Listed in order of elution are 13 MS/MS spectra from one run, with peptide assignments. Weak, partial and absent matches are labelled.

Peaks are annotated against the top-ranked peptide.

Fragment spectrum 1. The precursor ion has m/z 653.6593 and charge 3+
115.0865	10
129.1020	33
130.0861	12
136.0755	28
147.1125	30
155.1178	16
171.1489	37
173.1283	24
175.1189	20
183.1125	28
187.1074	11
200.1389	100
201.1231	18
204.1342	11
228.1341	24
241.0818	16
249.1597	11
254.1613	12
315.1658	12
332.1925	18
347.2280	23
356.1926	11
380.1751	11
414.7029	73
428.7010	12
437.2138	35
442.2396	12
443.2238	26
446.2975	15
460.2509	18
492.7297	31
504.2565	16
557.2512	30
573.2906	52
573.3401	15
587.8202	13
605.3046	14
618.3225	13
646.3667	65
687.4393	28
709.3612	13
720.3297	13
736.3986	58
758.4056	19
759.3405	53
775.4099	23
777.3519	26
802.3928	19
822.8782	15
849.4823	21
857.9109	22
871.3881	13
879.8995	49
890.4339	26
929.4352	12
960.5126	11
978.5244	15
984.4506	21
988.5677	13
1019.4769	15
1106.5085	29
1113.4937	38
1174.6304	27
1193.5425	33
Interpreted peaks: {"y1-18": 129.10, "y1-17": 130.09, "y1": 147.11, "a2": 200.14, "b2": 228.13, "int K(+58.01)GA": 315.17, "y3": 347.23, "b3": 356.19, "y4": 446.30, "y11^2": 587.82, "y7": 687.44, "y13^2": 709.36, "y15^2": 802.39, "y16-17^2": 857.91, "y9": 988.57, "y11": 1174.63}
What it could be:
- NLQGENEGEDK(+58.01)GAIVTVK - 75%

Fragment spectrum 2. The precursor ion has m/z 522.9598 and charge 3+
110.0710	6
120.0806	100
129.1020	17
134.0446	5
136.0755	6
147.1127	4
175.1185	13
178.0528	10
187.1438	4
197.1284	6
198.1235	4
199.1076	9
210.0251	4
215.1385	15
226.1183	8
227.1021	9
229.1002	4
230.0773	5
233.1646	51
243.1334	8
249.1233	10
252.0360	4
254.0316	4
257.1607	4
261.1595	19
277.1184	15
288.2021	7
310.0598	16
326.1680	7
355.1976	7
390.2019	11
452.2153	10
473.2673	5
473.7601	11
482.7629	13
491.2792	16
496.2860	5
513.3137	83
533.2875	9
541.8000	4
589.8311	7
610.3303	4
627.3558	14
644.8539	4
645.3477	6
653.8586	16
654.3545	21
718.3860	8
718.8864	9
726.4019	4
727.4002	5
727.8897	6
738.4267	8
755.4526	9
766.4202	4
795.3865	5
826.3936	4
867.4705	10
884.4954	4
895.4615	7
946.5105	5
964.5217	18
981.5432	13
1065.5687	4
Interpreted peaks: {"Imm-F": 120.08, "y1": 175.12, "int IT-28": 187.14, "int IT-18": 197.13, "int PQ-28": 198.12, "int TP": 199.11, "int IT": 215.14, "int PQ": 226.12, "int PE": 227.10, "a2": 233.16, "y4^2": 257.16, "b2": 261.16, "y2": 288.20, "int E(-18.01)IT": 326.17, "int PEK": 355.20, "y8-17^2": 482.76, "y8^2": 491.28, "y4-17": 496.29, "y4": 513.31, "y9-17^2": 533.29, "y9^2": 541.80, "y10-17^2": 589.83, "y5-17": 610.33, "y5": 627.36, "y11-18^2": 644.85, "y11-17^2": 645.35, "y11^2": 653.86, "y11^2 13C": 654.35, "y12-18^2": 718.39, "y12-17^2": 718.89, "y12^2": 727.40, "y6-17": 738.43, "y6": 755.45, "y7-17": 867.47, "y7": 884.50, "y8-17": 964.52, "y8": 981.54, "y9-17": 1065.57}
What it could be:
- LFE(-18.01)ITPEKNPQLR - 40%
- LFEIT(-18.01)PEKNPQLR - 20%

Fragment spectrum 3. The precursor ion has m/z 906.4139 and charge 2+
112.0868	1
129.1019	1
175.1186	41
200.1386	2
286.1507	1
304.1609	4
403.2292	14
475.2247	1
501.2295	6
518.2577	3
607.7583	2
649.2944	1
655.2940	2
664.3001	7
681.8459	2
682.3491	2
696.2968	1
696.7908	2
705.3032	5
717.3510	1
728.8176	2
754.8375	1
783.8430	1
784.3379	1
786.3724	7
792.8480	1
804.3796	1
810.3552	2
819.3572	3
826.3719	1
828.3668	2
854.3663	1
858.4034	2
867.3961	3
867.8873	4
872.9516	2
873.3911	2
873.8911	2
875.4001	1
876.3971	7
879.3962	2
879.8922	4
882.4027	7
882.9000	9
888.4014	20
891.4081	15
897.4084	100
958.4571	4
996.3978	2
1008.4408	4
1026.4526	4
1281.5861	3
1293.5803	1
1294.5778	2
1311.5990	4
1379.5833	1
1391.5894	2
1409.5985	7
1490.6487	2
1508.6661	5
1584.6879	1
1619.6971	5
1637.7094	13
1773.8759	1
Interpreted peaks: none
What it could be: unknown

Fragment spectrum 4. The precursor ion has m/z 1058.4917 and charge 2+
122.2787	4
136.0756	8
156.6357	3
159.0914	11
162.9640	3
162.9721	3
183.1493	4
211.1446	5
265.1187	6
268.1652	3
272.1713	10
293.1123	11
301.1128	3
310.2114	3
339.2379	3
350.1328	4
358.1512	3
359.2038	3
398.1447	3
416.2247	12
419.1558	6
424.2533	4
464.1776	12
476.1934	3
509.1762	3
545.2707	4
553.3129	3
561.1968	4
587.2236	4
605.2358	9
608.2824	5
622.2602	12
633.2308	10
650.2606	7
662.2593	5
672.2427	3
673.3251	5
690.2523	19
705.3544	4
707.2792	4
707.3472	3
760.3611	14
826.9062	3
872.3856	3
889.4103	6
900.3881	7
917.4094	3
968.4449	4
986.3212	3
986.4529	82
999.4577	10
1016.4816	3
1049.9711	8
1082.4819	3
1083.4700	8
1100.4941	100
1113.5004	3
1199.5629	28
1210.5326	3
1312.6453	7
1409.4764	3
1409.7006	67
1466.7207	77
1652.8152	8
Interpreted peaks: {"Imm-Y": 136.08, "Imm-W": 159.09, "int PL-28": 183.15, "int PL": 211.14, "a2": 265.12, "int GPL": 268.17, "y2": 272.17, "b2": 293.11, "int EGN": 301.11, "int PLV": 310.21, "b3": 350.13, "int GNW": 358.15, "y3": 359.20, "y4": 416.22, "int PLVN": 424.25, "b4": 464.18, "y5": 545.27, "a5": 622.26, "b5-17": 633.23, "b5": 650.26, "y6": 673.33, "b6-17": 690.25, "y13^2": 705.35, "b6": 707.28, "y7": 760.36, "y15^2": 826.91, "b8-17": 900.39, "b8": 917.41, "y9-18": 968.44, "y9": 986.45, "b9-17": 999.46, "b9": 1016.48, "p-17^2": 1049.97, "y10-18": 1082.48, "y10-17": 1083.47, "y10": 1100.49, "b10-17": 1113.50, "y11": 1199.56, "y12": 1312.65, "y13": 1409.70, "y14": 1466.72, "y15": 1652.82}
What it could be:
- YEGNWGPLVNPESQQ(+0.98)GSPR - 95%
Calculated mass: 2114.9657 Da

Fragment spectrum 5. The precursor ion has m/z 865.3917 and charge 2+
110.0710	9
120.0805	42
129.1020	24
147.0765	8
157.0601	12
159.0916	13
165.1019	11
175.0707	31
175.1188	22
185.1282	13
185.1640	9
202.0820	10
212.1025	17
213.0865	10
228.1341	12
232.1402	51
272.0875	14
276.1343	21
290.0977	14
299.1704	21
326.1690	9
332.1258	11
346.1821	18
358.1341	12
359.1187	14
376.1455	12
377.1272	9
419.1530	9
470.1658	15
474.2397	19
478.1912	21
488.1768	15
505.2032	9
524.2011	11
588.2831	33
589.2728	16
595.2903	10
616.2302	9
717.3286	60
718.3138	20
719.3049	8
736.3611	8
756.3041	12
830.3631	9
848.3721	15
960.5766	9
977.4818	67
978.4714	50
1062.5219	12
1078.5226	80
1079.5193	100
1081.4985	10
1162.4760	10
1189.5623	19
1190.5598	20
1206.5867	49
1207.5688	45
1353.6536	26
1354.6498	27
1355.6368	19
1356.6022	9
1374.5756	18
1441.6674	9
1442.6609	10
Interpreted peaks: {"Imm-F": 120.08, "a2": 147.08, "b2-18": 157.06, "b2": 175.07, "y1": 175.12, "y2": 232.14, "b3-18": 272.09, "int FQ": 276.13, "b3": 290.10, "y3": 346.18, "b4-18": 359.12, "b4": 377.13, "y4": 474.24, "int N(+0.98)SFQ": 478.19, "b5": 524.20, "y5": 588.28, "y10-17^2": 595.29, "y6": 717.33, "b8-18": 848.37, "y8": 977.48, "y9": 1078.52, "y9 13C": 1079.52, "y10-17": 1189.56, "y10-17 13C": 1190.56, "y10": 1206.59, "y11": 1353.65, "y11 13C": 1354.65}
What it could be:
- SSN(+0.98)SFQTLFENQNGR - 70%
- SSNSFQ(+0.98)TLFENQNGR - 25%

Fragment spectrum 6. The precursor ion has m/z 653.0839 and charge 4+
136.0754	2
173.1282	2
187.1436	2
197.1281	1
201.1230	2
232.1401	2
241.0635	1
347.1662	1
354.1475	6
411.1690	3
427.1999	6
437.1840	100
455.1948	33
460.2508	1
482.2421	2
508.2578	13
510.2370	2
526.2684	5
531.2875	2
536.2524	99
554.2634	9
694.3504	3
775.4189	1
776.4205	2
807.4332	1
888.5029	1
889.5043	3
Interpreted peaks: {"Imm-Y": 136.08, "y2": 232.14, "y3": 347.17, "y4": 460.25, "y5": 531.29, "b9-18^2": 536.25, "y6": 694.35, "y7": 807.43}
What it could be:
- KN(+0.98)AMFVPHYTLNANSIIYALN(+0.98)GR - 30%
- KNAMFVPHYTLN(+0.98)ANSIIYALN(+0.98)GR - 25%
- KNAMFVPHYTLNAN(+0.98)SIIYALN(+0.98)GR - 25%

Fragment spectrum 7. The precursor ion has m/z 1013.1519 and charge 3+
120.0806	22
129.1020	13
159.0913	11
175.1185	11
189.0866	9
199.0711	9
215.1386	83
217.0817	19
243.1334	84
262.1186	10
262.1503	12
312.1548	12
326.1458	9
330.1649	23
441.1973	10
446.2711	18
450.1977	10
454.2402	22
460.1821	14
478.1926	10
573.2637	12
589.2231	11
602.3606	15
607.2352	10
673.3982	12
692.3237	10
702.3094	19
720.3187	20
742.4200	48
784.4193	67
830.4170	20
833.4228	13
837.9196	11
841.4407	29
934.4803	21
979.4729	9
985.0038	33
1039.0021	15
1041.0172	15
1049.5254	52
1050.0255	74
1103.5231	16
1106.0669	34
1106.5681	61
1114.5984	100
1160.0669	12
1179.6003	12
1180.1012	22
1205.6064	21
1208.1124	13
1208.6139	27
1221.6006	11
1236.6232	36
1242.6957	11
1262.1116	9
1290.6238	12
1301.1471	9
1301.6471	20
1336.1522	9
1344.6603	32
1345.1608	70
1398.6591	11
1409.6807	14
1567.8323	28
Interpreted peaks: {"Imm-F": 120.08, "Imm-W": 159.09, "y1": 175.12, "a2": 215.14, "b2": 243.13, "int GGF": 262.12, "y2": 262.15, "b3-18": 312.15, "b3": 330.16, "b4-18": 441.20, "y4": 446.27, "int NNKP": 454.24, "y6": 602.36, "y7": 673.40, "a7": 692.32, "b7-18": 702.31, "b7": 720.32, "y8": 833.42, "y15^2": 837.92, "y17-17^2": 979.47, "y11": 1205.61}
What it could be:
- IESEGGFIETWNP(+15.99)NNKPFQC(+57.02)AGVALSR - 25%
- IESEGGFIETWNPNNKP(+15.99)FQC(+57.02)AGVALSR - 10%

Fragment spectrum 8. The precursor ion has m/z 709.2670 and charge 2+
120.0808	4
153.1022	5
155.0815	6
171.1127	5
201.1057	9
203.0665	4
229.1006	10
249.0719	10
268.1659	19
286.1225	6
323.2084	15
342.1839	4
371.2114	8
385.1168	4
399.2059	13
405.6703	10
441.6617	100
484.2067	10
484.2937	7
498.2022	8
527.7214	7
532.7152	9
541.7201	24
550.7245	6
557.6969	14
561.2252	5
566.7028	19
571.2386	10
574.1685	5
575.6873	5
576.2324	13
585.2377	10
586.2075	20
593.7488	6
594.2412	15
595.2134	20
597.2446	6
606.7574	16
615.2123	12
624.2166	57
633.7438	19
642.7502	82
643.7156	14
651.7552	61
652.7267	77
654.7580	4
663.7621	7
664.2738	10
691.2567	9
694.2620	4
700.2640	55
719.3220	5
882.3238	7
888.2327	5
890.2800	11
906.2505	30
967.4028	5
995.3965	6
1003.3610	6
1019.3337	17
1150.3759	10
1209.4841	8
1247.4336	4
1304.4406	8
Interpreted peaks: {"b2-18": 153.10, "b2": 171.11, "y2": 249.07, "b3": 268.17, "a4": 371.21, "b4": 399.21, "p-18^2": 700.26, "b8": 882.32, "y8-18": 888.23, "y8": 906.25, "a9": 967.40, "b9": 995.40, "y9": 1019.33, "y10": 1150.38, "y11": 1247.43, "y12": 1304.44}
What it could be:
- LGPMIGC(+57.02)DLSSDD and a calcium ion in place of two protons (+37.947 Da), position not fixed by the fragments - 90%

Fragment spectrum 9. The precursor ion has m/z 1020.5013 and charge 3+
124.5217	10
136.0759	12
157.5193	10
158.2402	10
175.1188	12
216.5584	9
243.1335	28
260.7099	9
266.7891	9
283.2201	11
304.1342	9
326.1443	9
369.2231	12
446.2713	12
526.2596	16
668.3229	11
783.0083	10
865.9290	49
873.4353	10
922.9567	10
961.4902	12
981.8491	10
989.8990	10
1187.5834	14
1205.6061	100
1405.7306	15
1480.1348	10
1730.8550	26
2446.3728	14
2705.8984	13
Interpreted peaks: {"y1": 175.12, "b2": 243.13, "int NPN": 326.14, "y4": 446.27, "int PNNK(+72.02)": 526.26, "b7-18": 668.32, "y15^2": 865.93, "y16^2": 922.96, "y9": 961.49, "y20^2": 1187.58, "y11": 1205.61, "y12": 1405.73, "y15": 1730.86}
What it could be:
- IESEGGLIETWNPNNK(+72.02)PFQC(+57.02)AGVALSR - 35%

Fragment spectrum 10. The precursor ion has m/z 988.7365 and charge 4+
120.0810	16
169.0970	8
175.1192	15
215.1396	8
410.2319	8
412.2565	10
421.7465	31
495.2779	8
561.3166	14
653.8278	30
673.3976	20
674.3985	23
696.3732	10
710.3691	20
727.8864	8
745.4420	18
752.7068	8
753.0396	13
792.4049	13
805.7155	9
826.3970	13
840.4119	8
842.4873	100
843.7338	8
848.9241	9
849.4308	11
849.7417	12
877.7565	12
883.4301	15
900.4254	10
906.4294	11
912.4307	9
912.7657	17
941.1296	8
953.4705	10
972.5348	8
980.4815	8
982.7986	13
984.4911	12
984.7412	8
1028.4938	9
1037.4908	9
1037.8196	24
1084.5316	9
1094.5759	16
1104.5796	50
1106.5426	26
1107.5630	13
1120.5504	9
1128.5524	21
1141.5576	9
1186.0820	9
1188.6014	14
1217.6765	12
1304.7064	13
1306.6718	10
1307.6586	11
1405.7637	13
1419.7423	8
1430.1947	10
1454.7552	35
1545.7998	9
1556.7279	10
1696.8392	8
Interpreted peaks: none
What it could be: none found

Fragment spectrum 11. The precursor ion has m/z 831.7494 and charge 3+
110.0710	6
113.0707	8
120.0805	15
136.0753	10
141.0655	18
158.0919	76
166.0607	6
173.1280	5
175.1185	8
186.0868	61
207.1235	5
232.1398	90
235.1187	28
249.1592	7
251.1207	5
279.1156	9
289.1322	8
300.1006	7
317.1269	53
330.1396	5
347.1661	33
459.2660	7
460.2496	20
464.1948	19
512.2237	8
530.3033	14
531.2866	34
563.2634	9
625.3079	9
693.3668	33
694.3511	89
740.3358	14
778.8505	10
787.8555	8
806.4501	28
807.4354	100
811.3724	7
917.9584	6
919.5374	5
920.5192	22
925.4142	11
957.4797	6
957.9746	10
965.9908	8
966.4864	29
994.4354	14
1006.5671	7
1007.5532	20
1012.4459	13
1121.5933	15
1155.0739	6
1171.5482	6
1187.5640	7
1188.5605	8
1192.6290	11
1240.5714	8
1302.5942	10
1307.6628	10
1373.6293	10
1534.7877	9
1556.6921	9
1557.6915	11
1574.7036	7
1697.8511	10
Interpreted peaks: {"Imm-H": 110.07, "Imm-F": 120.08, "Imm-Y": 136.08, "a2": 158.09, "y1": 175.12, "b2": 186.09, "int PH-28": 207.12, "y2": 232.14, "int PH": 235.12, "int MF-28": 251.12, "int MF": 279.12, "a3": 289.13, "b3-17": 300.10, "b3": 317.13, "y3-17": 330.14, "y3": 347.17, "y4": 460.25, "b4": 464.19, "int PHYN": 512.22, "y5": 531.29, "b5": 563.26, "int PHYNL": 625.31, "y6": 694.35, "b14-17^2": 778.85, "y7": 807.44, "y8": 920.52, "y17-17^2": 957.48, "y17-17^2 13C": 957.97, "y17^2": 965.99, "y9": 1007.55, "y10": 1121.59, "b10": 1187.56, "b10 13C": 1188.56, "y11": 1192.63, "b14-17": 1556.69, "b14-17 13C": 1557.69}
What it could be:
- NAMFVPHYNLNANSIIYALN(+0.98)GR - 99%
Calculated mass: 2492.2271 Da

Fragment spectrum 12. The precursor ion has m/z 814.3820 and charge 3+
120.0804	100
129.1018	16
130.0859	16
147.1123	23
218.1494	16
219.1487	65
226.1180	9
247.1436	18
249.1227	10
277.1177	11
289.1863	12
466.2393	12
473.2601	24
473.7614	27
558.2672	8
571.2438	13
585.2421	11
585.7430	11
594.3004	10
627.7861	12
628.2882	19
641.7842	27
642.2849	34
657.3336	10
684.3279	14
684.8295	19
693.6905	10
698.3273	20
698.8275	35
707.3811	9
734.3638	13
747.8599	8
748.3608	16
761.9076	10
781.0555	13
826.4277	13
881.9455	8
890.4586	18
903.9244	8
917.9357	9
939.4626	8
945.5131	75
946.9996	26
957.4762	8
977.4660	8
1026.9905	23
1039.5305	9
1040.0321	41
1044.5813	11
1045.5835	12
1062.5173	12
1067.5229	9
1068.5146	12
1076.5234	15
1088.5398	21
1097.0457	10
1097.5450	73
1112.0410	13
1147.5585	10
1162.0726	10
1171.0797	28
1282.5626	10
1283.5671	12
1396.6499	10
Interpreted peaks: {"Imm-F": 120.08, "a2": 249.12, "b2": 277.12, "y4": 466.24, "y5": 594.30, "y12-17^2": 698.83, "y6": 707.38, "y8-18": 939.46, "y8": 957.48, "y9-18": 1067.52, "y9-17": 1068.51, "y12-17": 1396.65}
What it could be:
- FES(-18.01)FFLSSTEAQQSYLQGFSR - 10%
- FESFFLS(-18.01)STEAQQSYLQGFSR - 10%
- FESFFLSS(-18.01)TEAQQSYLQGFSR - 10%
- FESFFLSST(-18.01)EAQQSYLQGFSR - 10%

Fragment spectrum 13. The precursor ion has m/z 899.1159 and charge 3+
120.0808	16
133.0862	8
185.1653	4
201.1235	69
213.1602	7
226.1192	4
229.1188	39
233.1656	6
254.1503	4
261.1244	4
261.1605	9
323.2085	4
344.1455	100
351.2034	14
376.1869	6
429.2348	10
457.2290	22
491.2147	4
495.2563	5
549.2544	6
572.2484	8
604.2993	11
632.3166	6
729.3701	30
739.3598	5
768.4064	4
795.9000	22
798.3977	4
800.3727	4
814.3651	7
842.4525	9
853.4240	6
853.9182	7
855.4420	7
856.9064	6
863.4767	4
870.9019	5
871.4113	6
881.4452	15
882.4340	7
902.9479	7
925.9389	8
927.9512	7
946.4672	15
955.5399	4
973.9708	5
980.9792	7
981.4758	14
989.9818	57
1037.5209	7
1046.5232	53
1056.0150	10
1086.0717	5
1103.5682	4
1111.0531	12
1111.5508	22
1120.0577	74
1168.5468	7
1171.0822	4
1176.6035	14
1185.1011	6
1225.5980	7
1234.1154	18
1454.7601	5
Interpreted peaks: {"Imm-F": 120.08, "a2": 201.12, "b2": 229.12, "int IF-28": 233.17, "int IF": 261.16, "b3": 344.15, "int DIF": 376.19, "a4": 429.23, "b4": 457.23, "y4": 495.26, "b5": 604.30, "y5": 632.32, "y6": 729.37, "y13^2": 739.36, "y14^2": 795.90, "y7": 842.45, "y15^2": 853.42, "y15^2 13C": 853.92, "y16^2": 902.95, "y17^2": 946.47, "y8": 955.54, "y18-18^2": 980.98, "y18-17^2": 981.48, "y18^2": 989.98, "y19-18^2": 1037.52, "y19^2": 1046.52, "y20-18^2": 1111.05, "y20-17^2": 1111.55, "y20^2": 1120.06, "y21^2": 1176.60, "y22-17^2": 1225.60, "y22^2": 1234.12}
What it could be:
- DLDIFLSSVDINEGALLLPHFNSK, carrying a potassium ion in place of a proton (+37.956 Da) at an undetermined site - 90%

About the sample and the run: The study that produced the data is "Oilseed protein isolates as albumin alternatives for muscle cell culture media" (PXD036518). Sample conditions: organism: Glycine max; material: soybean protein isolate; extract: alkaline extraction, acid precipitation, soluble at pH 7.2, ultrafiltration 3 kDa. Protease used: trypsin. Instrument: Orbitrap Exploris 480; fragmentation: HCD.